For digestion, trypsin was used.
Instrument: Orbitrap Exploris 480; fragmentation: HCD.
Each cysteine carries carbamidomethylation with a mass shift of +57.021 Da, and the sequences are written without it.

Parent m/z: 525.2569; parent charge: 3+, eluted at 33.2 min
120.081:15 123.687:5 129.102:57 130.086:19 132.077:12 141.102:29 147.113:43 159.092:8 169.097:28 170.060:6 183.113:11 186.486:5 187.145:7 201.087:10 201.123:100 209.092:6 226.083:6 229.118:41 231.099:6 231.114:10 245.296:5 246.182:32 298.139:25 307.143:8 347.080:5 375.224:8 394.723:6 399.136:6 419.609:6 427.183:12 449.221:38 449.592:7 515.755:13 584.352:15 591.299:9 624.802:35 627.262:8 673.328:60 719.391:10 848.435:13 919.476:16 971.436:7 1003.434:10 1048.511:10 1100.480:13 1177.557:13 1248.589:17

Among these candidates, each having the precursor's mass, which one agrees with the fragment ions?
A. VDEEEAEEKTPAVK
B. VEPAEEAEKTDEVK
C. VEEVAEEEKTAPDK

Candidate B: VEPAEEAEKTDEVK. Matching b and y ions: 2 for A, 13 for B and 3 for C.

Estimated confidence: secure, 99%
Ions assigned:
  201.12 a2
  673.33 y12++
  129.10 y1-H2O
  147.11 y1
  229.12 b2
  449.22 y12+++
  624.80 y11++
  246.18 y2
  141.10 PA-CO internal
  169.10 PA internal
  298.14 EPA internal
  130.09 y1-NH3
  1248.59 y11
  919.48 y8
  1177.56 y10
  515.76 y9-H2O++
  848.44 y7
  427.18 EPAE internal
  1048.51 y9
  719.39 y6
  201.09 AE internal
  591.30 y5
  375.22 y3
  627.26 PAEEAE internal